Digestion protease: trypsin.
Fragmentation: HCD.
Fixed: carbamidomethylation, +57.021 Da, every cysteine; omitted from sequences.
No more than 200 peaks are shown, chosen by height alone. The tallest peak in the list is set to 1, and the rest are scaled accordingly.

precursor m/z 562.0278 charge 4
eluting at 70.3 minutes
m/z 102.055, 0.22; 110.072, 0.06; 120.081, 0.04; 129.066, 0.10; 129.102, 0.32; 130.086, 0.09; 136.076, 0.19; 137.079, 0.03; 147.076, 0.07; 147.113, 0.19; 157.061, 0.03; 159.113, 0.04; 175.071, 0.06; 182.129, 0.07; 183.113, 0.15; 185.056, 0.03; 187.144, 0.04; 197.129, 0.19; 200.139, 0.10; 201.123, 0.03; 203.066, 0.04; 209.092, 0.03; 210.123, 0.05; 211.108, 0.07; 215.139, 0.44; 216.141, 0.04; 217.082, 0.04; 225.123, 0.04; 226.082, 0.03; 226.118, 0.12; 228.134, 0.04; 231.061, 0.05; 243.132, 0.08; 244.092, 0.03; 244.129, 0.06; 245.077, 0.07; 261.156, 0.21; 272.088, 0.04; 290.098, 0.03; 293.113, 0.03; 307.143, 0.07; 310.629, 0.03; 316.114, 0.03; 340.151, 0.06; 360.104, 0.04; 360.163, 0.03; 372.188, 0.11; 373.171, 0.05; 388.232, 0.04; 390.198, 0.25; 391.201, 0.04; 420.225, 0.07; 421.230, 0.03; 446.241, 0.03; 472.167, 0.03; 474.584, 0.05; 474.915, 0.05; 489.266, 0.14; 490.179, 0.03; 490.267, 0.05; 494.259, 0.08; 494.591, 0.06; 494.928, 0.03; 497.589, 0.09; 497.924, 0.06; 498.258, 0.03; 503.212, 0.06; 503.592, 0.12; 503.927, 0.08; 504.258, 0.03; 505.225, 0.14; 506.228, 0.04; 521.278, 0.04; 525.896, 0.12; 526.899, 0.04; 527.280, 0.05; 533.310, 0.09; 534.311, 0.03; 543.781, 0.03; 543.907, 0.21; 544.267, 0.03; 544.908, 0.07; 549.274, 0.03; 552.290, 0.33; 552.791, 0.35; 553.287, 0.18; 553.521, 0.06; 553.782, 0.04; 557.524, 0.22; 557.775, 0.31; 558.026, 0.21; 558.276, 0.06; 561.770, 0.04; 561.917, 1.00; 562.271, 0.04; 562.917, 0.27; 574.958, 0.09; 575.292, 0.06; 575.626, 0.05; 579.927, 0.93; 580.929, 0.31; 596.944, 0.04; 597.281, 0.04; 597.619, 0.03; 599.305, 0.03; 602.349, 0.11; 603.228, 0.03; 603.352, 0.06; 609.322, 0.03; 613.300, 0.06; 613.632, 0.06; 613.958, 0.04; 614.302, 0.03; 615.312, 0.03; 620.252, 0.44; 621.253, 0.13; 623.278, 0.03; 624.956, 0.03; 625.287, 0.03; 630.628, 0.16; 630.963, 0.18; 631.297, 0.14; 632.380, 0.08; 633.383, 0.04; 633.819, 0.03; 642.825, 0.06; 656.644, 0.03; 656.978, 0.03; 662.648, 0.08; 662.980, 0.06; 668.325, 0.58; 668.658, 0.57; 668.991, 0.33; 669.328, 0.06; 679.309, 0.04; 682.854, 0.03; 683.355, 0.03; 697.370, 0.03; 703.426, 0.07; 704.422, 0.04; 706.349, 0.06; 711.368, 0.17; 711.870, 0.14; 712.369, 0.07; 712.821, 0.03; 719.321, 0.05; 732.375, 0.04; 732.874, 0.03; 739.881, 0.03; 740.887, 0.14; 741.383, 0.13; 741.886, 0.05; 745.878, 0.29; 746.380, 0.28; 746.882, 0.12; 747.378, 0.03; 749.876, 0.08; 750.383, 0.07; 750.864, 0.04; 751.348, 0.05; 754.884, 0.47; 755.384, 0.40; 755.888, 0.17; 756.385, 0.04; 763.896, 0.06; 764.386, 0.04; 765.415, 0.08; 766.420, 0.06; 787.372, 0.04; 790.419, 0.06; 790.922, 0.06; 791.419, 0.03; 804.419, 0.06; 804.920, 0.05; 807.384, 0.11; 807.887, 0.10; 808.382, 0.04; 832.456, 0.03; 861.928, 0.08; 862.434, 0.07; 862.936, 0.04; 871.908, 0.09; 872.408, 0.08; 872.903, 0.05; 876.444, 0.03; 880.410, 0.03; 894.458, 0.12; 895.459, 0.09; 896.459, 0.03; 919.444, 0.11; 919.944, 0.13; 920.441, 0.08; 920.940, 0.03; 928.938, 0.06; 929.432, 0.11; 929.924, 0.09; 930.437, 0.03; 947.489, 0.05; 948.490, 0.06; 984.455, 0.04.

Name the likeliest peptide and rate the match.
EILTRAHEREFGSVDDENK
Reliability: 99%
Lower-ranked matches: n/a

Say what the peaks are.
mz,ion
668.325,y17+++
668.658,y17+++ iso1
754.884,b13-H2O++
215.139,a2
620.252,y5
755.384,b13-H2O++ iso1
668.991,y17+++ iso2
129.102,y1-H2O
557.775,precursor-NH3++++
390.198,y3
102.055,a1
557.524,precursor-H2O++++
261.156,y2
558.026,precursor-NH3++++ iso1
147.113,y1
630.963,y16+++ iso1
755.888,b13-H2O++ iso2
711.368,b12-H2O++
630.628,y16+++
631.297,y16+++ iso2
505.225,y4
711.870,b12-H2O++ iso1
919.944,b16-H2O++ iso1
621.253,y5 iso1
919.444,b16-H2O++
372.188,y3-H2O
130.086,y1-NH3
920.441,b16-H2O++ iso2
861.928,b15-H2O++
243.132,b2
712.369,b12-H2O++ iso2
862.434,b15-H2O++ iso1
245.077,int(DE)
558.276,precursor-NH3++++ iso2
804.419,b14-H2O++
763.896,b13++
244.129,y2-NH3
669.328,y17+++ iso3
110.072,immonium H
719.321,y6
373.171,y3-NH3
231.061,int(DD)
804.920,b14-H2O++ iso1
391.201,int(FGSV)
506.228,y4 iso1
120.081,immonium F
217.082,int(DE-CO)
360.104,int(DDE)
225.123,b2-H2O
862.936,b15-H2O++ iso2
756.385,b13-H2O++ iso3
984.455,b17-NH3++
597.281,y15+++ iso1
203.066,int(DD-CO)
596.944,y15+++
216.141,a2 iso1
712.821,y12++
609.322,b10-H2O++
603.228,y5-NH3
683.355,b11-NH3++
226.082,int(EN-H2O)
597.619,y15+++ iso2
244.092,int(EN)
310.629,y5++
360.163,y6++
682.854,b11-H2O++
920.940,b16-H2O++ iso3

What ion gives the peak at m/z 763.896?
m/z: 763.896 | Ion: b13++ | Description: the first 13 residues (EILTRAHEREFGS), charge 2+

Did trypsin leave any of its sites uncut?
The sequence shows 2: after R5 and R9.

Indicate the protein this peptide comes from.
Kinesin light chain 1 (KLC1, Q07866), residues 406 to 424.